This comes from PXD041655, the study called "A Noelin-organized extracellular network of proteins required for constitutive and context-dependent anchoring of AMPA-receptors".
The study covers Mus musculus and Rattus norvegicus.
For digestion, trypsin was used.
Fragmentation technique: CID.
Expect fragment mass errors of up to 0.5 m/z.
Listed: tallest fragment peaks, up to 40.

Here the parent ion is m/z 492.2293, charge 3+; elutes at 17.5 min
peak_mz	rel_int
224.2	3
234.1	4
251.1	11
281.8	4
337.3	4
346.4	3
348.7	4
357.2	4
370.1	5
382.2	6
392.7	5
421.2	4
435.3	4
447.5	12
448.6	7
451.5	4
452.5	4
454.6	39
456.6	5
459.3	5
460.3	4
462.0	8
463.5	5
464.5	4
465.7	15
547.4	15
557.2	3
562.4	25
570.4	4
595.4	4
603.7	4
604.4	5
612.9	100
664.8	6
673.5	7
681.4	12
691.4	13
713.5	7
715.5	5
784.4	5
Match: IHMGNC[+57.0215]AEN[+0.9840]TAKK
Match confidence: near certain
Chemical formula: C59H99N19O21S2; Precursor mass error: -3.0 ppm; Bond coverage: 9 of 12; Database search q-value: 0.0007; Residues the ladder does not order: G4-N5, T10-K12
Ion assignments:
251.1  b2
357.2  b6(2+)
382.2  b3
392.7  b7(2+)
447.5  y4
454.6  y12(3+)
462.0  y8(2+)
547.4  y10(2+)
562.4  y5
612.9  y11(2+)
664.8  b12(2+)
681.4  y12(2+)
691.4  y6
784.4  b7